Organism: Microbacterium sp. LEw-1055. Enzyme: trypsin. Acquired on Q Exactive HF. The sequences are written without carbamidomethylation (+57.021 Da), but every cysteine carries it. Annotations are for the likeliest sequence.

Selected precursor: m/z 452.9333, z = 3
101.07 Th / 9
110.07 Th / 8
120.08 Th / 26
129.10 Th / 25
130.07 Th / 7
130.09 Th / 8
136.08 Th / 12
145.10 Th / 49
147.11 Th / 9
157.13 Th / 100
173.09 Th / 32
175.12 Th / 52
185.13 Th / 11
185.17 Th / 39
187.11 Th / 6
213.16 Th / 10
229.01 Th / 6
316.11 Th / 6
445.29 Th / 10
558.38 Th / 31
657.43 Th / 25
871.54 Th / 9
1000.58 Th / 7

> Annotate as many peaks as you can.
y1 (175.12), y4 (445.29), y5 (558.38), y6 (657.43), y8 (871.54), y9 (1000.58), b2 (185.13), a2 (157.13), TA-CO internal (145.10), TA internal (173.09), VL-CO internal (185.17), VL internal (213.16), AED internal (316.11)

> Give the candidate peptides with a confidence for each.
AITAEDVVLAAKR
Reliability: near certain, 99%

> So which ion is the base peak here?
It is a2 at m/z 157.13: the first 2 residues (AI), charge 1+, minus CO.

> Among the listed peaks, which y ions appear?
y1, y4, y5, y6, y8 and y9.

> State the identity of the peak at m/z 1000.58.
Peak at m/z 1000.58, assigned y9: the last 9 residues (EDVVLAAKR), charge 1+.

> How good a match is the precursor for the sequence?
Using the theoretical m/z of 452.9330, one obtains an error of +0.6 ppm.